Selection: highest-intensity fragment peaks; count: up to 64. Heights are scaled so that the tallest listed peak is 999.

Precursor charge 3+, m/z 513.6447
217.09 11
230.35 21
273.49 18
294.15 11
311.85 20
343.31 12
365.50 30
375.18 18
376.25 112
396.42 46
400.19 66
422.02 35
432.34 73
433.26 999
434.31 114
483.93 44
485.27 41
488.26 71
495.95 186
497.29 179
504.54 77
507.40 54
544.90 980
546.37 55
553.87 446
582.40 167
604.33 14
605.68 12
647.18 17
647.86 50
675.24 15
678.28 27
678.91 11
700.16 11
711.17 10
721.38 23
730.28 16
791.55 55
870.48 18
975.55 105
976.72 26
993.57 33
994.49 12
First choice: (tmt)-STFLLDSLGK(tmt) (confidence 0.99)
Formula: C65[13C]8H121N13[15N]2O20; Monoisotopic mass: 1537.9121 Da; Error: +0.1 ppm; Matched intensity: 79%; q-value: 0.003; Protein match: Metalloprotease PmbA (pmbA, P0AFK1); Residues: 273-282; Order not fixed by the main ion series: S1-L4, D6-S7
Annotated peaks: 433.26 -> y2+; 544.90 -> b8-H2O++; 553.87 -> b8++; 497.29 -> b7++; 582.40 -> b9++; 434.31 -> y2+ 13C; 376.25 -> y1+; 975.55 -> b7-H2O+; 400.19 -> b2-H2O+; 791.55 -> b5+; 546.37 -> y3+; 396.42 -> b5++; 993.57 -> b7+; 678.28 -> b4+; 976.72 -> b7-H2O+ 13C; 994.49 -> b7+ 13C

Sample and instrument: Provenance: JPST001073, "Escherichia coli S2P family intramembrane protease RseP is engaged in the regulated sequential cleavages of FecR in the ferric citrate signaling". The sample was sourced from Escherichia coli. Sample conditions: strain: K-12 ΔrseA ΔrseP (KK377); material: cells; extract: membrane fraction; medium: L broth with 0.4% glucose, 1 mM IPTG, 1 mM cAMP; time: mid-log phase; method: TMT 6-plex, SPS-MS3, Orbitrap Fusion Lumos, CID ion trap MS2; tmt channels: RseP wild type and RseP(E23Q) mutant, 3 replicates each. Proteolysis: trypsin. The fragment scans are low resolution (about ±0.5 m/z).